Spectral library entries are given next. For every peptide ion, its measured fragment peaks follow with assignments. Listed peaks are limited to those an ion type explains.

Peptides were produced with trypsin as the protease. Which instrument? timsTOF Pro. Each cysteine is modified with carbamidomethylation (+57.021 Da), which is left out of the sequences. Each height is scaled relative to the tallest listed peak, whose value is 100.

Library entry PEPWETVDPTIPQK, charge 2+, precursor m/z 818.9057
372.219	59	y3
413.176	10	int(EPW)
485.297	6	y4
510.227	5	b4
514.227	9	int(PWET)
683.400	29	y6
705.857	100	y12²⁺
740.308	10	b6
770.373	7	y13²⁺
798.424	33	y7
821.384	18	b7-H2O
839.376	8	b7
897.505	7	y8
954.412	18	b8
998.541	9	y9
1127.584	12	y10
1265.595	9	b11
Posterior probability: 0.99